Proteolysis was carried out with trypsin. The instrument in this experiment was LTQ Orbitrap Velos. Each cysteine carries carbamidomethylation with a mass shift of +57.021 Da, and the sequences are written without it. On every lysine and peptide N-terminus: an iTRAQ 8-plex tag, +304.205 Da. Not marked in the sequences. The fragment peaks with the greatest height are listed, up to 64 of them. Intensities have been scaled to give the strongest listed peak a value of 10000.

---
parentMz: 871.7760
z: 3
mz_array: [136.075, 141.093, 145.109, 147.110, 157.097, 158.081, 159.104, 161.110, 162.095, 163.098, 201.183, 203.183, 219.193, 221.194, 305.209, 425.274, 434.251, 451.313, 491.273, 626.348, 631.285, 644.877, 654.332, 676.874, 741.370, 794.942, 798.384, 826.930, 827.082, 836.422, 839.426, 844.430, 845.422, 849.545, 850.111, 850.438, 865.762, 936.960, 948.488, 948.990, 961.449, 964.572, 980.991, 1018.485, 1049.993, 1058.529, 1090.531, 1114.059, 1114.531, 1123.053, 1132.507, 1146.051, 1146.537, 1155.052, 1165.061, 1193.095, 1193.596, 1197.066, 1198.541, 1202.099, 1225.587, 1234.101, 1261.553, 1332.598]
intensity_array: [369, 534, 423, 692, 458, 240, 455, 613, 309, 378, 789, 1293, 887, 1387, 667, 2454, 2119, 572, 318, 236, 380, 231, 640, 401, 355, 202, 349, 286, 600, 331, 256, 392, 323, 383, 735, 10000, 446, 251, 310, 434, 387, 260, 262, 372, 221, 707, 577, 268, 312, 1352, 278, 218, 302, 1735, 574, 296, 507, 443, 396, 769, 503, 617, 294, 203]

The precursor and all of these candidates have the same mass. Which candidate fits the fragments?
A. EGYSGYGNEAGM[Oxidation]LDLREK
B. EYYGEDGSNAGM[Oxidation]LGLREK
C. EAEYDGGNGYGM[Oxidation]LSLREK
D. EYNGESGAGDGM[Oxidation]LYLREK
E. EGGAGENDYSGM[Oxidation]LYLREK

EGYSGYGNEAGM[Oxidation]LDLREK, listed as A.

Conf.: 0.99
Identified fragments: [(136.075, "imm Y"), (305.209, "whole tag"), (425.274, "y4^2"), (434.251, "b1"), (451.313, "y1"), (491.273, "b2"), (626.348, "a3"), (644.877, "y9-64^2"), (654.332, "b3"), (676.874, "y9^2"), (741.370, "b4"), (798.384, "b5"), (826.930, "y12^2"), (849.545, "y4"), (850.438, "prec-64^3"), (865.762, "prec-18^3"), (936.960, "y14^2"), (961.449, "b6"), (964.572, "y5"), (1018.485, "b7"), (1058.529, "y17-64^2"), (1090.531, "y17^2"), (1114.531, "b8-18"), (1132.507, "b8"), (1261.553, "b9"), (1332.598, "b10")]